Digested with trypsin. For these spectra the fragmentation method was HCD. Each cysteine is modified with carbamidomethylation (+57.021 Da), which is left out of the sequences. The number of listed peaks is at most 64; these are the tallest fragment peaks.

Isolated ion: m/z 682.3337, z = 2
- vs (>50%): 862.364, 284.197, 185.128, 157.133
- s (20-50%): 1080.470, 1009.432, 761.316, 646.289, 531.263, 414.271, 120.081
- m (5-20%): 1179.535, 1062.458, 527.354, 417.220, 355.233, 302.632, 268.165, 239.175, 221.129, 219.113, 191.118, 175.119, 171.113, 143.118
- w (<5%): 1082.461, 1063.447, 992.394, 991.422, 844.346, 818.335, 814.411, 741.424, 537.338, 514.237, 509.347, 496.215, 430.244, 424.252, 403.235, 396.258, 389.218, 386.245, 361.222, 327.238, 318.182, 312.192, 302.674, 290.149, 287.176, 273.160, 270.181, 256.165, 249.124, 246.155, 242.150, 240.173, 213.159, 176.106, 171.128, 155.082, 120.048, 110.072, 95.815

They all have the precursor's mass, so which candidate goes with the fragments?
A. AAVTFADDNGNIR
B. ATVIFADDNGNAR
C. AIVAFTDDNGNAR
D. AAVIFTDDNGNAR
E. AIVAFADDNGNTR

The answer is C.

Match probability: 99%
Fragment assignments: 120.081 -> imm(F), 143.118 -> internal VA-28, 157.133 -> a2, 171.113 -> internal VA, 175.119 -> y1, 185.128 -> b2, 191.118 -> internal AF-28, 213.159 -> internal IV, 219.113 -> internal AF, 221.129 -> internal FT-28, 246.155 -> y2, 249.124 -> internal FT, 284.197 -> b3, 318.182 -> internal VAF, 327.238 -> a4, 355.233 -> b4, 417.220 -> y4, 496.215 -> y9-18^2+, 514.237 -> y5-17, 531.263 -> y5, 646.289 -> y6, 761.316 -> y7, 844.346 -> y8-18, 862.364 -> y8, 991.422 -> y9-18, 1009.432 -> y9, 1062.458 -> y10-18, 1063.447 -> y10-17, 1080.470 -> y10, 1179.535 -> y11